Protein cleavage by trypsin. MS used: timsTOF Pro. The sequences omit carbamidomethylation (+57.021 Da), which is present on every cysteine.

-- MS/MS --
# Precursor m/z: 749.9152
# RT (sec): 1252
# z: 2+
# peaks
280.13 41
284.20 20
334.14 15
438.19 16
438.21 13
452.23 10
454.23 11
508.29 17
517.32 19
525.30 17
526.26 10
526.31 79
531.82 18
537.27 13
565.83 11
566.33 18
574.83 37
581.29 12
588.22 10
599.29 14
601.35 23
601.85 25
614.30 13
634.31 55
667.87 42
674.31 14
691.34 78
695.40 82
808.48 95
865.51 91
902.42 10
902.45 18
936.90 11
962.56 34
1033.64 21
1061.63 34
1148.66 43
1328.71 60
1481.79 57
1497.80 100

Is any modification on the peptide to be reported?
No, there is none to report.

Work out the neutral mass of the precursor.
That works out to 1497.816 Da: (m/z − 1.00728) × 2.

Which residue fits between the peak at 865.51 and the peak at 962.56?
The gap equals 97.05 and corresponds to proline (P), which has a residue mass of 97.05.

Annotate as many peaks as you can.
280.13 (y2 +NF) | 438.19 (y4 +SA) | 537.27 (y5 +V) | 634.31 (y6 +P) | 691.34 (y7 +G) | 1328.71 (y13) | 284.20 (b3 +GLI) | 695.40 (b7) | 808.48 (b8 +L) | 865.51 (b9 +G) | 962.56 (b10 +P) | 1061.63 (b11 +V) | 1148.66 (b12 +S) | 574.83 (b12 2+) | 334.14 (y3-NH3) | 674.31 (y7-NH3) | 565.83 (b12-H2O 2+) | 566.33 (b12-NH3 2+) | 601.35 (b13-H2O 2+) | 1033.64 (a11) | 601.85 (b13-H2O 2+ M+1)

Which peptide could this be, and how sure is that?
  GLIKDPALGPVSANF (very strong)

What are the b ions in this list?
b3, b7, b8, b9, b10, b11 and b12.

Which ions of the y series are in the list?
y2, y4, y5, y6, y7 and y13.